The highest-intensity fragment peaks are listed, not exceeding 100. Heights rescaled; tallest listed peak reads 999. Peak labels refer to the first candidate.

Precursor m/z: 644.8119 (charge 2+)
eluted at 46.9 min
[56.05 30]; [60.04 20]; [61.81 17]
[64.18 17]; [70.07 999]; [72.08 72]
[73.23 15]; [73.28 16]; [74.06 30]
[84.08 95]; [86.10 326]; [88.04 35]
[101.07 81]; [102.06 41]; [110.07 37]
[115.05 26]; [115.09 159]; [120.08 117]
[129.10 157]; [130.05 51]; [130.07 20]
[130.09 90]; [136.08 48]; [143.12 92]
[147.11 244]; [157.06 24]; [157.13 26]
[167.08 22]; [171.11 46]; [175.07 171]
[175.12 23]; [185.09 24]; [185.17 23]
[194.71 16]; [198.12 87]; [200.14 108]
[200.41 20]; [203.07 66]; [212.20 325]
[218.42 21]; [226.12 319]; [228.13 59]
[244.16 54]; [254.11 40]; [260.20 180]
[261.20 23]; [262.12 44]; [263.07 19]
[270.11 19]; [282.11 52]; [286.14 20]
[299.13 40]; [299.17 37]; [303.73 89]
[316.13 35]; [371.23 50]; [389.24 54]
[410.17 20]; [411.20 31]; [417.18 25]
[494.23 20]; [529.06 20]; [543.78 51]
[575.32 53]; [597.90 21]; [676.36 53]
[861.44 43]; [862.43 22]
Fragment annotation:
ion	m/z
y1 +K	147.11
y2 +L	260.20
y3 +E	389.24
y4 +W	575.32
y5 +T	676.36
y7 +GQ	861.44
y9(2+) +PQ	543.78
b2 +DS	203.07
y1-H2O	129.10
y1-NH3	130.09
y3-H2O	371.23
b3-H2O	282.11
b4-H2O	410.17
a1	88.04
a2	175.07
internal-SP-H2O	167.08
internal-SP	185.09
internal-PQ-CO	198.12
internal-PQ	226.12
internal-WE	316.13
internal-PQGQ	411.20
internal-TWE	417.18
imm. S	60.04
imm. P	70.07
imm. T	74.06
imm. K-NH3	84.08
imm. L/I	86.10
imm. Q	101.07
imm. E	102.06
Proposed sequence: DSPQGQTWELK - 0.99
PTMs: none
Theoretical neutral mass: 1287.6095 Da
Mass error: -0.2 ppm
Intensity explained: 65%
Source protein: Cysteine--tRNA ligase (cysS, A0A3F3H0W4)
Protein positions: 460-470
Taxon: Fructobacillus tropaeoli
Residues whose order the peaks leave open: D1-S2, P3-Q4, G5-Q6

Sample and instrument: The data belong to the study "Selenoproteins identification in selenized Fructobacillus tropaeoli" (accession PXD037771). The sample was sourced from Fructobacillus tropaeoli. Conditions of this sample: strain: CRL 2034; material: cell-free extract; medium: MRSf; time: 24 h growth; extract: size-exclusion chromatography selenium peak fraction, trypsin digest. The protease used was trypsin. Acquisition: HCD on Q Exactive HF.